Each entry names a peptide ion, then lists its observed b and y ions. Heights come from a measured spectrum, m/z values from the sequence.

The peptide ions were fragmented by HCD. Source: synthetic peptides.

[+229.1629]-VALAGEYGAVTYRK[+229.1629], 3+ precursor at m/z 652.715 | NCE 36
266.692 = 2 "y2(2+)"
329.239 = 63 "b1"
348.224 = 6 "y3(2+)"
376.276 = 37 "y1"
398.748 = 4 "y4(2+)"
400.276 = 51 "b2"
448.282 = 4 "y5(2+)"
483.800 = 3 "y6(2+)"
512.311 = 6 "y7(2+)"
513.360 = 41 "b3"
532.377 = 2 "y2"
584.397 = 30 "b4"
593.843 = 52 "y8(2+)"
641.418 = 25 "b5"
658.364 = 4 "y9(2+)"
686.875 = 31 "y10(2+)"
695.440 = 4 "y3"
722.393 = 44 "y11(2+)"
770.461 = 73 "b6"
778.935 = 41 "y12(2+)"
790.935 = 9 "b13(2+)"
796.488 = 13 "y4"
814.454 = 100 "y13(2+)"
895.556 = 9 "y5"
933.524 = 11 "b7"
966.593 = 6 "y6"
990.546 = 25 "b8"
1023.615 = 20 "y7"
1061.583 = 25 "b9"
1160.651 = 6 "b10"
1186.678 = 18 "y8"
1261.699 = 3 "b11"
1315.721 = 4 "y9"
1372.742 = 27 "y10"
1443.779 = 25 "y11"
1556.863 = 4 "y12"
1627.901 = 6 "y13"

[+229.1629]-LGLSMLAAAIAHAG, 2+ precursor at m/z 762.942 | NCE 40
284.135 = 62 "y3"
343.254 = 19 "b1"
355.172 = 10 "y4"
400.276 = 13 "b2"
513.360 = 20 "b3"
600.392 = 49 "b4"
731.432 = 100 "b5"
844.516 = 58 "b6"
915.553 = 74 "b7"
986.591 = 67 "b8"
1057.628 = 98 "b9"
1170.712 = 20 "b10"
1241.749 = 17 "b11"

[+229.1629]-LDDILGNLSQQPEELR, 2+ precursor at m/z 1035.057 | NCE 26
175.119 = 19 "y1"
288.203 = 31 "y2"
343.254 = 18 "b1"
417.246 = 16 "y3"
458.281 = 51 "b2"
573.308 = 100 "b3"
643.341 = 45 "y5"
686.392 = 28 "b4"
771.400 = 11 "y6"
799.476 = 37 "b5"
856.498 = 11 "b6"
899.458 = 9 "y7"
970.541 = 14 "b7"
986.490 = 20 "y8"
1083.625 = 16 "b8"
1099.574 = 9 "y9"
1213.617 = 8 "y10"
1270.639 = 25 "y11"
1298.715 = 6 "b10"
1383.723 = 13 "y12"
1426.774 = 20 "b11"
1496.807 = 24 "y13"
1652.869 = 5 "b13"
1781.912 = 4 "b14"

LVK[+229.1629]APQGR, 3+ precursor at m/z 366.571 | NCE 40
175.119 = 76 "y1"
213.160 = 17 "b2"
229.130 = 20 "y4(2+)"
232.140 = 28 "y2"
285.712 = 3 "b3(2+)"
360.199 = 35 "y3"
443.277 = 31 "y6(2+)"
457.252 = 100 "y4"
492.811 = 7 "y7(2+)"
528.289 = 34 "y5"
570.418 = 11 "b3"

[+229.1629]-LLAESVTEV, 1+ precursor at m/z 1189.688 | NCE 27
456.338 = 28 "b2"
527.375 = 21 "b3"
656.418 = 60 "b4"
743.450 = 95 "b5"
842.518 = 81 "b6"
943.566 = 48 "b7"
1072.609 = 100 "b8"

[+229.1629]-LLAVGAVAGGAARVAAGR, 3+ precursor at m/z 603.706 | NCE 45
175.119 = 45 "y1"
232.140 = 7 "y2"
303.178 = 8 "y3"
315.196 = 2 "y6(2+)"
343.254 = 79 "b1"
350.714 = 2 "y7(2+)"
374.215 = 21 "y4"
386.233 = 1 "y8(2+)"
414.744 = 3 "y9(2+)"
443.254 = 4 "y10(2+)"
456.338 = 59 "b2"
473.283 = 27 "y5"
478.773 = 7 "y11(2+)"
527.375 = 100 "b3"
528.307 = 4 "y12(2+)"
563.826 = 4 "y13(2+)"
592.336 = 17 "y14(2+)"
626.444 = 25 "b4"
629.384 = 1 "y6"
641.871 = 13 "y15(2+)"
668.917 = 2 "b13(2+)"
677.389 = 17 "y16(2+)"
683.465 = 91 "b5"
700.421 = 1 "y7"
733.931 = 16 "y17(2+)"
753.970 = 1 "b15(2+)"
754.502 = 53 "b6"
771.458 = 1 "y8"
817.999 = 2 "b17(2+)"
853.571 = 6 "b7"
885.501 = 6 "y10"
956.538 = 10 "y11"
1055.607 = 3 "y12"
1126.644 = 11 "y13"
1183.665 = 9 "y14"
1282.734 = 3 "y15"
1353.771 = 2 "y16"

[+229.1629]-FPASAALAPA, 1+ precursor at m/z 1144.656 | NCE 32
187.108 = 5 "y2"
258.145 = 1 "y3"
377.239 = 61 "b1"
474.291 = 5 "b2"
545.328 = 15 "b3"
632.361 = 23 "b4"
703.398 = 41 "b5"
768.425 = 2 "y9"
774.435 = 93 "b6"
887.519 = 100 "b7"
958.556 = 84 "b8"

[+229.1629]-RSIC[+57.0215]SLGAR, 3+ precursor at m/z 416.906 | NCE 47
175.119 = 100 "y1"
193.639 = 20 "b1(2+)"
237.155 = 7 "b2(2+)"
246.156 = 6 "y2"
293.697 = 4 "b3(2+)"
303.178 = 26 "y3"
373.713 = 6 "b4(2+)"
416.262 = 15 "y4"
417.229 = 10 "b5(2+)"
473.303 = 8 "b2"
503.294 = 12 "y5"
586.387 = 5 "b3"
663.324 = 9 "y6"

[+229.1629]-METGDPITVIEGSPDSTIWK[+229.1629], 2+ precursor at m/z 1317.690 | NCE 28
361.211 = 5 "b1"
376.276 = 16 "y1"
490.253 = 6 "b2"
562.355 = 16 "y2"
591.301 = 4 "b3"
648.322 = 3 "b4"
675.439 = 3 "y3"
763.349 = 100 "b5"
860.402 = 2 "b6"
863.519 = 17 "y5"
973.486 = 10 "b7"
1074.534 = 4 "b8"
1075.599 = 20 "y7"
1162.631 = 4 "y8"
1173.602 = 9 "b9"
1219.652 = 13 "y9"
1286.686 = 7 "b10"
1348.695 = 10 "y10"
1415.729 = 12 "b11"
1461.779 = 10 "y11"
1472.750 = 3 "b12"
1559.782 = 5 "b13"
1771.862 = 3 "b15"
1872.032 = 10 "y15"

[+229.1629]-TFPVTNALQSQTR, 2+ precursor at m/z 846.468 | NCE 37
175.119 = 22 "y1"
276.167 = 6 "y2"
331.218 = 100 "b1"
404.225 = 5 "y3"
478.286 = 70 "b2"
491.257 = 10 "y4"
575.339 = 4 "b3"
607.828 = 2 "y11(2+)"
619.316 = 9 "y5"
674.407 = 20 "b4"
681.362 = 2 "y12(2+)"
732.400 = 9 "y6"
775.455 = 10 "b5"
803.437 = 11 "y7"
889.498 = 15 "b6"
917.480 = 14 "y8"
960.535 = 22 "b7"
1018.528 = 25 "y9"
1073.619 = 12 "b8"
1117.596 = 11 "y10"
1201.678 = 5 "b9"
1214.649 = 95 "y11"
1288.710 = 2 "b10"
1361.717 = 30 "y12"
1416.768 = 1 "b11"
1517.816 = 6 "b12"

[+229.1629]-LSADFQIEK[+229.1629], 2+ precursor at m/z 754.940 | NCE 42
343.254 = 51 "b1"
376.276 = 58 "y1"
430.286 = 37 "b2"
501.323 = 14 "b3"
505.318 = 38 "y2"
616.350 = 100 "b4"
618.402 = 22 "y3"
746.461 = 11 "y4"
763.419 = 22 "b5"
891.477 = 34 "b6"
893.529 = 14 "y5"
1004.561 = 7 "b7"
1008.556 = 3 "y6"
1079.593 = 3 "y7"
1133.604 = 5 "b8"
1166.625 = 6 "y8"